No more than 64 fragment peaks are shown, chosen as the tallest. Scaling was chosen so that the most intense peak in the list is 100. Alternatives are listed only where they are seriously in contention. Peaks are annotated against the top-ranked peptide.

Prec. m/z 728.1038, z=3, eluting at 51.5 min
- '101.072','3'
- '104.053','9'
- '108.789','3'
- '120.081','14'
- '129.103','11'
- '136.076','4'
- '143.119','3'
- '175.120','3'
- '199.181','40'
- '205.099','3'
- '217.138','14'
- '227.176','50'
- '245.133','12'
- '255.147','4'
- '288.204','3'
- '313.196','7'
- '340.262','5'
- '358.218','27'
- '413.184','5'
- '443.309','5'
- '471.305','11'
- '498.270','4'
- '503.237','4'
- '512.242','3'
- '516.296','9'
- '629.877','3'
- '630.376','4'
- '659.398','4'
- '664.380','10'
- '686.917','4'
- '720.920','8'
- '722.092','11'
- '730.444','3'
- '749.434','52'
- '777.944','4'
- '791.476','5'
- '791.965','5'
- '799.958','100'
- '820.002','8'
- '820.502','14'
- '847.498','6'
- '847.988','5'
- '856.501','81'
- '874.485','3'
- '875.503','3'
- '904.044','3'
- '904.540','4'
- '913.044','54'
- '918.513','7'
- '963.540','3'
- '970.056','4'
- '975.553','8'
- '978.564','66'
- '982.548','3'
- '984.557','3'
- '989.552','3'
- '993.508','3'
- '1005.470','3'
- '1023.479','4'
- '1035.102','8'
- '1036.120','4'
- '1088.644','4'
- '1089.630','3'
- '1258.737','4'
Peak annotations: 175.12 (y1 +R), 516.30 (y4 +PFP), 664.38 (y11++), 720.92 (y12++ +I), 749.43 (y13++ +G), 799.96 (y14++ +T), 856.50 (y15++ +L), 913.04 (y16++ +L), 978.56 (y17++ +M), 1035.10 (y18++ +L), 227.18 (b2 +LL), 358.22 (b3 +M), 471.31 (b4 +L), 255.15 (y2-NH3), 982.55 (y8-NH3), 847.50 (y15-H2O++), 847.99 (y15-NH3++), 904.04 (y16-H2O++), 970.06 (y17-NH3++), 199.18 (a2), 443.31 (a4), 722.09 (parent-H2O+++), 217.14 (internal-LM-CO), 245.13 (internal-LM), 104.05 (imm M), 120.08 (imm F), 904.54 (y16-H2O++ isotope)
Sequence: LLMLLTGITNIRDVIPFPR (99%)
Molecular formula: C101H172N26O25S | Theoretical neutral mass: 2181.2708 Da | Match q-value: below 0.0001 | Protein's organism: Nitratidesulfovibrio vulgaris | Precursor neutral mass: 2181.290 Da

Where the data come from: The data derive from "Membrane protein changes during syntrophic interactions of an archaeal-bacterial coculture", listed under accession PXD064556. The study covers Nitratidesulfovibrio vulgaris str. Hildenborough and Methanococcus maripaludis S2. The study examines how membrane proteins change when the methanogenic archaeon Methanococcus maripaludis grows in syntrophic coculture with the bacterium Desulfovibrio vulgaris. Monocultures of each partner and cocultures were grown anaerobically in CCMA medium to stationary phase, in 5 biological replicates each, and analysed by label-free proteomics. Sample conditions: material: whole cells; medium: CCMA medium, anaerobic, 37 °C; time: stationary phase. Protein cleavage by trypsin. Spectra were recorded on Orbitrap Exploris 480 using HCD fragmentation.